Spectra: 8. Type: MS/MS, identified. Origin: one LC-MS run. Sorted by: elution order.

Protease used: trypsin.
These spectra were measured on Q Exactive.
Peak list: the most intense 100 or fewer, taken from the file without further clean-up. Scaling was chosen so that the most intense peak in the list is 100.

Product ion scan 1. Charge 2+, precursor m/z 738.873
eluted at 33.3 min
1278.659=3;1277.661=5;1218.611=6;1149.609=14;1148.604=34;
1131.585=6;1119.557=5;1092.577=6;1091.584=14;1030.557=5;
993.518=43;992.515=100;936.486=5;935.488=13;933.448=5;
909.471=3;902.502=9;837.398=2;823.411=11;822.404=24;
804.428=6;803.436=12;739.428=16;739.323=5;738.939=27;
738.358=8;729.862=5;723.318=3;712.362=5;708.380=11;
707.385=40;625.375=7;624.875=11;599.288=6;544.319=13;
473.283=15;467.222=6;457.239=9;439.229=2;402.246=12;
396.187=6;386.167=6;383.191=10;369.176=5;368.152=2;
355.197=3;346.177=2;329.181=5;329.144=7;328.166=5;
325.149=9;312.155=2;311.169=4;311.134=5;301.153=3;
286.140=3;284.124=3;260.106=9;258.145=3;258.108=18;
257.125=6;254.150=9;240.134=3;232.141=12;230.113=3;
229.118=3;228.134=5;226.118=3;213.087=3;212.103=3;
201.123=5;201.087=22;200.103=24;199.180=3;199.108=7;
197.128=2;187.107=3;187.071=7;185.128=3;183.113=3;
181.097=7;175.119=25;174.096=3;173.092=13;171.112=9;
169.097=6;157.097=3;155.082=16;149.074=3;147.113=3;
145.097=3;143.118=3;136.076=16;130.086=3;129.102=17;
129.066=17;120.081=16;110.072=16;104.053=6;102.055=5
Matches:
- GAAEGVGLDYAAGLGR [high]
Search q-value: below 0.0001
Fragment ions:
175.12: y1
232.14: y2
402.25: y4
473.28: y5
544.32: y6
707.39: y7
822.40: y8
935.49: y9
992.52: y10
1091.58: y11
1148.60: y12
129.07: b2
200.10: b3
329.14: b4
386.17: b5
1131.59: y12-NH3
311.13: b4-H2O
467.22: b6-H2O
301.15: a4
129.10: int. GV-CO
143.12: int. GL-CO
157.10: int. GV
171.11: int. GL
173.09: int. AE-CO
187.07: int. EG
201.09: int. AE
201.12: int. LD-CO
228.13: int. GLG
229.12: int. LD
258.11: int. AEG
286.14: int. EGV
102.06: E immonium
136.08: Y immonium
174.10: int. AE-CO 13C
823.41: y8 13C
936.49: y9 13C
993.52: y10 13C
1149.61: y12 13C

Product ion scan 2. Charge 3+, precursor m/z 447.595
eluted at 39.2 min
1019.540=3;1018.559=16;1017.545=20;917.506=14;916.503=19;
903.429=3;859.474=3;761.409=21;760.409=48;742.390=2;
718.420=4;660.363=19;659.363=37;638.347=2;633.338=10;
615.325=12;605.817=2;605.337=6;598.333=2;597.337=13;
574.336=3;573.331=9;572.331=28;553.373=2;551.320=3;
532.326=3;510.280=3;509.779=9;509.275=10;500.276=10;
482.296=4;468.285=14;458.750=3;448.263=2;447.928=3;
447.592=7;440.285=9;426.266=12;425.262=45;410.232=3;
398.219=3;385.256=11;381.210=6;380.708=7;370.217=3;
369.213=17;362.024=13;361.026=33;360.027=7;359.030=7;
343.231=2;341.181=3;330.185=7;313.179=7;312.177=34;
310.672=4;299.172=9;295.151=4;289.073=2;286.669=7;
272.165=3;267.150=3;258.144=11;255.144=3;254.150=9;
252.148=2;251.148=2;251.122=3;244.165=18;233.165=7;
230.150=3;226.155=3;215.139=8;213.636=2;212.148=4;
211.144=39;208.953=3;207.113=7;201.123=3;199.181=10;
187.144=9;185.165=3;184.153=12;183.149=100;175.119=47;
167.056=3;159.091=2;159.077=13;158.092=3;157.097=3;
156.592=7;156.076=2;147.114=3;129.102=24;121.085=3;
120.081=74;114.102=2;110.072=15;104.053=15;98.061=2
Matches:
- LPITGVTSFLHR [high]
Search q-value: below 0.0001
Fragment ions:
175.12: y1
312.18: y2
156.59: y2(2+)
425.26: y3
572.33: y4
286.67: y4(2+)
659.36: y5
330.19: y5(2+)
760.41: y6
380.71: y6(2+)
859.47: y7
458.75: y8(2+)
1017.55: y9
509.28: y9(2+)
211.14: b2
482.30: b5
158.09: y1-NH3
295.15: y2-NH3
500.28: y9-H2O(2+)
605.34: y11-H2O(2+)
183.15: a2
447.59: p(3+)
129.10: int. GV-CO
157.10: int. GV
159.08: int. TG
187.14: int. IT-CO
201.12: int. VT
215.14: int. IT
251.15: int. LH
258.14: int. TGV
369.21: int. PITG
398.22: int. FLH
110.07: H immonium
120.08: F immonium
121.09: F immonium 13C
184.15: a2 13C
212.15: b2 13C
313.18: y2 13C
370.22: int. PITG 13C
381.21: y6(2+) 13C
426.27: y3 13C
447.93: p(3+) 13C
448.26: p(3+) 13C2
509.78: y9(2+) 13C
510.28: y9(2+) 13C2
573.33: y4 13C
574.34: y4 13C2
660.36: y5 13C
761.41: y6 13C

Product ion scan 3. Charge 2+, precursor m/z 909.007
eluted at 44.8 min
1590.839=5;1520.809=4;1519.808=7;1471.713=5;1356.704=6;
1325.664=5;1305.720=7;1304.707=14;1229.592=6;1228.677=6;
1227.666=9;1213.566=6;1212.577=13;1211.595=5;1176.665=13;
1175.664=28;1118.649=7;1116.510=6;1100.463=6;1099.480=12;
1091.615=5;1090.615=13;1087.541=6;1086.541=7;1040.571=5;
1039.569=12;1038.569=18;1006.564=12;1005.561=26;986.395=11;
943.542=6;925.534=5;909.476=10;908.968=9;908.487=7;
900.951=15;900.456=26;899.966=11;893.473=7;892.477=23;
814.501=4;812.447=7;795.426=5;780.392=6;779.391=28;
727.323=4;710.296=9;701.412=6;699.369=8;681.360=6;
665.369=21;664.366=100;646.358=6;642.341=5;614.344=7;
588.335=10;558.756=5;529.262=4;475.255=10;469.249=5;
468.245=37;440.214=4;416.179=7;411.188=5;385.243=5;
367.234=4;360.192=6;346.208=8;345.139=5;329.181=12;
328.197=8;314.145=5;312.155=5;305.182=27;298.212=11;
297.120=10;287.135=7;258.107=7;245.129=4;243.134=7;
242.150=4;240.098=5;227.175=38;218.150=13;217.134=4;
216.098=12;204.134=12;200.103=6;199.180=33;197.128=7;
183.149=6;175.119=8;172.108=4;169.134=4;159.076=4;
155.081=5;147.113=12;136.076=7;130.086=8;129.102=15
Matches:
- LLASQEGLLLDPVYTGK [high]
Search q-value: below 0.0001
Fragment ions:
147.11: y1
204.13: y2
305.18: y3
468.25: y4
664.37: y6
779.39: y7
892.48: y8
1005.56: y9
1118.65: y10
1175.66: y11
588.34: y11(2+)
1304.71: y12
1519.81: y14
1590.84: y15
227.18: b2
298.21: b3
385.24: b4
642.34: b6
699.37: b7
812.45: b8
925.53: b9
129.10: y1-H2O
130.09: y1-NH3
646.36: y6-H2O
367.23: b4-H2O
681.36: b7-H2O
795.43: b8-NH3
199.18: a2
159.08: int. AS
169.13: int. PV-CO
197.13: int. PV
216.10: int. SQ
240.10: int. QE-H2O
258.11: int. QE
287.14: int. ASQ
312.16: int. DPV
345.14: int. SQE
360.19: int. PVY
416.18: int. ASQE
136.08: Y immonium
469.25: y4 13C
665.37: y6 13C
780.39: y7 13C
893.47: y8 13C
1006.56: y9 13C
1176.67: y11 13C
1305.72: y12 13C
1520.81: y14 13C

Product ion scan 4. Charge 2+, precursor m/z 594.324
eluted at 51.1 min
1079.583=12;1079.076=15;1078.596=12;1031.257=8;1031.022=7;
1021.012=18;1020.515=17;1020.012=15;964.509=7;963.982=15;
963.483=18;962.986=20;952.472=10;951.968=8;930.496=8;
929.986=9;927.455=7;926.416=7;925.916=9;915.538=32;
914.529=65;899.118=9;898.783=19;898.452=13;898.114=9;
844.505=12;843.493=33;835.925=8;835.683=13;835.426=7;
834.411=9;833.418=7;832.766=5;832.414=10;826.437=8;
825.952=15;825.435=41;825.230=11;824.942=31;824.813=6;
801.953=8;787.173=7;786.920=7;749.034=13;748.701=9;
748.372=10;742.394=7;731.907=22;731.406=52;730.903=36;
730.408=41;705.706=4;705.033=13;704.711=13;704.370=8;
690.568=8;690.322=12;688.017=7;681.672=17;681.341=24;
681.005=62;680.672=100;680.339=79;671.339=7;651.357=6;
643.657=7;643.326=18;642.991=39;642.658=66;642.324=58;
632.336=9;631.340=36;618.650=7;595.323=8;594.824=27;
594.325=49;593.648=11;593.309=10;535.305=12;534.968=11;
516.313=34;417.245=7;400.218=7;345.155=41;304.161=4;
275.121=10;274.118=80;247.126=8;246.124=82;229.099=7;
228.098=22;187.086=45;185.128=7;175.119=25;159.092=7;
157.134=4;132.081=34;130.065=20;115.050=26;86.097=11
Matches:
- SWALVDVLER [high]
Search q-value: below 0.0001
Fragment ions:
175.12: y1
304.16: y2
417.25: y3
516.31: y4
631.34: y5
730.41: y6
843.49: y7
914.53: y8
274.12: b2
345.16: b3
400.22: y3-NH3
246.12: a2
594.33: p(2+)
86.10: L/I immonium
159.09: W immonium
247.13: a2 13C
275.12: b2 13C
594.82: p(2+) 13C
595.32: p(2+) 13C2
915.54: y8 13C

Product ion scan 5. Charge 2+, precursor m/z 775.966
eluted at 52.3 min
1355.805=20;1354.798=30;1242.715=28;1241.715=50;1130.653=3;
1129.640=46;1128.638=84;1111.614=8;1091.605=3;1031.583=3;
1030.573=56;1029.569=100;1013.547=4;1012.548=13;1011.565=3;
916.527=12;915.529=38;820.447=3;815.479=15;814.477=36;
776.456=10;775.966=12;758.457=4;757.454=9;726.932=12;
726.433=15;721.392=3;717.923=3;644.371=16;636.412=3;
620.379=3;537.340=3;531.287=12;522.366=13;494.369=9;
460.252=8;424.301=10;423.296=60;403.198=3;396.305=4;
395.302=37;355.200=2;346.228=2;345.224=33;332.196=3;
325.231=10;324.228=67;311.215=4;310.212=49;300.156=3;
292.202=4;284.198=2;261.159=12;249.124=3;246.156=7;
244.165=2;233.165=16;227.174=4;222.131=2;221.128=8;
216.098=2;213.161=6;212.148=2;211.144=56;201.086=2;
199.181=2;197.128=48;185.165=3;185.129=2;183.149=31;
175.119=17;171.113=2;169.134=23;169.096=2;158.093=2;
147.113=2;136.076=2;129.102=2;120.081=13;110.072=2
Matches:
- VPLLVNTGLLADVAR [high]
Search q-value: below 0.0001
Fragment ions:
175.12: y1
246.16: y2
345.22: y3
460.25: y4
531.29: y5
644.37: y6
757.45: y7
814.48: y8
915.53: y9
1029.57: y10
1128.64: y11
1241.72: y12
1354.80: y13
726.43: y14(2+)
197.13: b2
310.21: b3
423.30: b4
522.37: b5
636.41: b6
158.09: y1-NH3
1011.57: y10-H2O
1012.55: y10-NH3
1111.61: y11-NH3
717.92: y14-NH3(2+)
292.20: b3-H2O
169.13: a2
395.30: a4
494.37: a5
775.97: p(2+)
171.11: int. GL
183.15: int. PL-CO
185.13: int. LA
185.17: int. LV-CO
199.18: int. LL-CO
211.14: int. PL
213.16: int. LV
216.10: int. NT
227.17: int. LL
284.20: int. GLL
300.16: int. LAD
324.23: int. PLL
537.34: int. PLLVN
212.15: int. PL 13C
311.22: b3 13C
325.23: int. PLL 13C
346.23: y3 13C
396.31: a4 13C
424.30: b4 13C
726.93: y14(2+) 13C
758.46: y7 13C
815.48: y8 13C
916.53: y9 13C
1013.55: y10-NH3 13C
1030.57: y10 13C
1031.58: y10 13C2
1129.64: y11 13C
1130.65: y11 13C2
1242.72: y12 13C
1355.81: y13 13C

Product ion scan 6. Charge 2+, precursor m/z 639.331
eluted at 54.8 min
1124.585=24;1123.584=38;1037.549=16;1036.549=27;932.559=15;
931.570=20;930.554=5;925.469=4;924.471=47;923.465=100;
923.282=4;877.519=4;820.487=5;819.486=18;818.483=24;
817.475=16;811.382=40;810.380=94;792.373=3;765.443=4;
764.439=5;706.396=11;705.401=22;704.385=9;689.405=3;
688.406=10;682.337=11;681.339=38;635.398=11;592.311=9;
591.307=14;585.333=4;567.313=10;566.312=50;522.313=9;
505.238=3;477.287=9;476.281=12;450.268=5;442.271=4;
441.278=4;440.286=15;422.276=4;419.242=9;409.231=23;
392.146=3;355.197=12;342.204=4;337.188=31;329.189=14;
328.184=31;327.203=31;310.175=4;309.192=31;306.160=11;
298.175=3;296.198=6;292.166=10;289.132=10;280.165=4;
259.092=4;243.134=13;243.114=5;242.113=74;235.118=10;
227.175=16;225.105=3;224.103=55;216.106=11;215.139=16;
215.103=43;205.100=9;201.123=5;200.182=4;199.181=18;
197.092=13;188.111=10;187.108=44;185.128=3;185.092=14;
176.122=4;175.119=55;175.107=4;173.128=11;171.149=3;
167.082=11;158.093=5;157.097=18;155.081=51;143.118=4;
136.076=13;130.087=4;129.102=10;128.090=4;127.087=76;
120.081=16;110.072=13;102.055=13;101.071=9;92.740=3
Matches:
- GPSLLEDFIMR [high]
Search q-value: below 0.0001
Fragment ions:
175.12: y1
306.16: y2
419.24: y3
566.31: y4
681.34: y5
810.38: y6
923.47: y7
1036.55: y8
1123.58: y9
155.08: b2
242.11: b3
355.20: b4
158.09: y1-NH3
289.13: y2-NH3
792.37: y6-H2O
224.10: b3-H2O
337.19: b4-H2O
450.27: b5-H2O
127.09: a2
327.20: a4
157.10: int. PS-CO
167.08: int. PS-H2O
173.13: int. SL-CO
185.09: int. PS
199.18: int. LL-CO
201.12: int. SL
215.14: int. LE-CO
227.18: int. LL
243.13: int. LE
280.17: int. PSL-H2O
298.18: int. PSL
392.15: int. EDF
102.06: E immonium
120.08: F immonium
128.09: a2 13C
176.12: y1 13C
200.18: int. LL-CO 13C
225.11: b3-H2O 13C
567.31: y4 13C
682.34: y5 13C
811.38: y6 13C
924.47: y7 13C
925.47: y7 13C2
1037.55: y8 13C
1124.59: y9 13C

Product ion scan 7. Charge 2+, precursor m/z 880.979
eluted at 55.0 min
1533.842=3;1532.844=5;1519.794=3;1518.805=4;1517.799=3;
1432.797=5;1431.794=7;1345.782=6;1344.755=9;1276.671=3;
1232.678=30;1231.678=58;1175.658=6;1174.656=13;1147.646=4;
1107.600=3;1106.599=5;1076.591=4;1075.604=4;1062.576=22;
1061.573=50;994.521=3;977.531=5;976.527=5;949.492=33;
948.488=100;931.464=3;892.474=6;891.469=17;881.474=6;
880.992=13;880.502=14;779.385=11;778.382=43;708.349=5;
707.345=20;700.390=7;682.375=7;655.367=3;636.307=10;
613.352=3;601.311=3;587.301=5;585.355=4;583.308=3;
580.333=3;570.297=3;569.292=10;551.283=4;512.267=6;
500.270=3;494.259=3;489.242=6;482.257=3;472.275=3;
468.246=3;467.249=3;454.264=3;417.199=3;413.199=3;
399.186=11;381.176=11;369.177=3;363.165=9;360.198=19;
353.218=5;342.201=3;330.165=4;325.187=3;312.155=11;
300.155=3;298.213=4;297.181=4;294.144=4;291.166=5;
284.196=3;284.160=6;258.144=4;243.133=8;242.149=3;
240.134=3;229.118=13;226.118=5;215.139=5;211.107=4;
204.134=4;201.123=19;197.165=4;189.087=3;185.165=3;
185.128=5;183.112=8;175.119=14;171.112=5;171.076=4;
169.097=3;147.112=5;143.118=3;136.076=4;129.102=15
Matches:
- EVTSLGLLGIAAFEGQR [high]
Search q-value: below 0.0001
Fragment ions:
175.12: y1
360.20: y3
489.24: y4
636.31: y5
707.35: y6
778.38: y7
891.47: y8
948.49: y9
1061.57: y10
1174.66: y11
1231.68: y12
1344.76: y13
1431.79: y14
1532.84: y15
229.12: b2
330.17: b3
417.20: b4
587.30: b6
700.39: b7
931.46: y9-NH3
211.11: b2-H2O
312.16: b3-H2O
399.19: b4-H2O
512.27: b5-H2O
569.29: b6-H2O
682.38: b7-H2O
201.12: a2
143.12: int. LG-CO
171.08: int. TS-H2O
171.11: int. LG
185.13: int. IA
189.09: int. TS
240.13: int. SLG-H2O
242.15: int. GIA
258.14: int. SLG
284.20: int. LGL
570.30: b6-H2O 13C
708.35: y6 13C
779.39: y7 13C
892.47: y8 13C
949.49: y9 13C
1062.58: y10 13C
1175.66: y11 13C
1232.68: y12 13C
1432.80: y14 13C
1533.84: y15 13C
Looks chimeric with: KILEEAVSTALELASGK (2+), giving y1 147.11, y2 204.13, y3 291.17, b5 613.35, y10 976.53, y11 1075.60, y15 1517.80

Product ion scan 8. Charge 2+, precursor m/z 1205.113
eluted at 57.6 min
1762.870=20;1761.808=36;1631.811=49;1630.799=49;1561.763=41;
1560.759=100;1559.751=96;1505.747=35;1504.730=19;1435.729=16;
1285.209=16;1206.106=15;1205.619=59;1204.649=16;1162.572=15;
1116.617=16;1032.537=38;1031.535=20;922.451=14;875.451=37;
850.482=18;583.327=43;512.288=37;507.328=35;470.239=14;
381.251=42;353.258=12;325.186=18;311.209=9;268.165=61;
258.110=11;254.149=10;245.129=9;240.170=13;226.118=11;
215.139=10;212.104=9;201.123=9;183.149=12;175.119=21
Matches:
- GPLPGLLMAPNWMGVSAGAEEIAK [fairly high]
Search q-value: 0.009
Fragment ions:
875.45: y9
1031.54: y11
1162.57: y12
1559.75: y15
1630.80: y16
1761.81: y17
268.17: b3
850.48: b9
1435.73: b14
201.12: y2-NH3
240.17: a3
212.10: int. PN
245.13: int. LM
258.11: int. GAE
381.25: int. LPGL
512.29: int. PGLLM
583.33: int. PGLLMA
1560.76: y15 13C
1561.76: y15 13C2
1631.81: y16 13C